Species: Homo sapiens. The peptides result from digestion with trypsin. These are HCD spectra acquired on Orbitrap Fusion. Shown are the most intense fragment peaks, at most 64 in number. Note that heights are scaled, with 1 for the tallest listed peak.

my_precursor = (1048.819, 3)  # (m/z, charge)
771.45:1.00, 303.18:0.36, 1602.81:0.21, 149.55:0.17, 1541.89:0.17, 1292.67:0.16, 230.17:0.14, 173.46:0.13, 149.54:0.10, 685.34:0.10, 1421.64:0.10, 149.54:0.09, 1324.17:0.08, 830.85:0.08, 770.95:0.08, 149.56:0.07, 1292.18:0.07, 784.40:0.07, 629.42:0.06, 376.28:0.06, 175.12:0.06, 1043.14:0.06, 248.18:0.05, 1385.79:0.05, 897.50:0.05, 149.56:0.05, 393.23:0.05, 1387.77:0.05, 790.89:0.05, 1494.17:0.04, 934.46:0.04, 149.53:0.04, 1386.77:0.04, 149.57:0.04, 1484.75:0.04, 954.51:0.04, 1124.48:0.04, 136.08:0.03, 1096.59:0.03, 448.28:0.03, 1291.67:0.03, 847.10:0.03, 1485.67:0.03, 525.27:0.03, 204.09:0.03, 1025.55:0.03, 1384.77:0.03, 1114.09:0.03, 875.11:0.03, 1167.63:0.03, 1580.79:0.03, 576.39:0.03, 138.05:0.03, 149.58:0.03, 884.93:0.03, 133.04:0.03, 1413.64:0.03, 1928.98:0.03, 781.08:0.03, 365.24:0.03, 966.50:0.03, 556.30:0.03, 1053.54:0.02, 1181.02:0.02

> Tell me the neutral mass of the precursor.
3143.435 Da, which is the difference m/z − 1.00728 multiplied by 3.

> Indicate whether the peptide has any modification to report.
The answer is yes: a TMT 6/10/11-plex tag on the N-terminus.

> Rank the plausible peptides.
(tmt)-YYEVLGAAATTDYNNNHEGREEDQR (confidence 99%)

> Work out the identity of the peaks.
136.08 [imm Y], 175.12 [y1], 230.17 [whole tag], 303.18 [y2], 365.24 [a1], 393.23 [b1], 556.30 [b2], 685.34 [b3], 784.40 [b4], 830.85 [y13^2], 954.51 [b6], 1025.55 [b7], 1043.14 [precursor-NH3^3], 1096.59 [b8], 1124.48 [y20^2], 1167.63 [b9], 1181.02 [y21^2], 1421.64 [b23^2], 1484.75 [b12], 1485.67 [b24^2]

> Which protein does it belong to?
Large proline-rich protein BAG6 (BAG6, P46379), residues 297 to 321.